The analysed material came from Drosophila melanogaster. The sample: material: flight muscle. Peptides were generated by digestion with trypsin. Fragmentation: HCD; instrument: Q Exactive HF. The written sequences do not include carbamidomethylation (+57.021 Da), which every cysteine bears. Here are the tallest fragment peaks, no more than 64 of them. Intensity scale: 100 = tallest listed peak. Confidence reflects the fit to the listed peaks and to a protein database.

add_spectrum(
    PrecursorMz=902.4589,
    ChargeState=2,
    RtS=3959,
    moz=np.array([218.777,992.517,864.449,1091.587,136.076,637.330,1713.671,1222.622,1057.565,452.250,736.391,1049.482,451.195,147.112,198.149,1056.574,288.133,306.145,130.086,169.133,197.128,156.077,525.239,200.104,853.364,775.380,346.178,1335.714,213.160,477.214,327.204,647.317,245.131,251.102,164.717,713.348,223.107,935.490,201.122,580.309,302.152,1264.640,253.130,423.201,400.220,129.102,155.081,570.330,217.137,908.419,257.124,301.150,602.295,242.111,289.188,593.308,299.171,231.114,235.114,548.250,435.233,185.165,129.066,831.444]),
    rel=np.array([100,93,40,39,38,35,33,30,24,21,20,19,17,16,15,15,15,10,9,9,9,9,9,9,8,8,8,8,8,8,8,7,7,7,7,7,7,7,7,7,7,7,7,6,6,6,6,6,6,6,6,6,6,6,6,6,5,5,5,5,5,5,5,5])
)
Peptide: AFSYLMVGAGAVGGAYAAK
How sure: 0.99
Alternatives: none in contention
Elemental formula: C83H126N20O23S
Monoisotopic mass: 1802.9025 Da
Measured neutral mass: 1802.903 Da
Order not shown by the fragments: A1-S3, G10-A11, G14-A15
Annotated peaks: 129.07: int GA, 129.10: y1-18, 130.09: y1-17, 136.08: imm(Y), 147.11: y1, 200.10: int AGA, 201.12: y2-17, 217.14: int LM-28, 223.11: int SY-28, 231.11: int MV, 245.13: int LM, 251.10: int SY, 257.12: int GAGA, 288.13: b3-18, 289.19: y3, 299.17: int AGAV, 306.15: b3, 451.20: b4-18, 452.25: y4, 580.31: y6, 637.33: y7, 736.39: y8, 864.45: y10, 935.49: y11, 992.52: y12, 1091.59: y13, 1222.62: y14, 1335.71: y15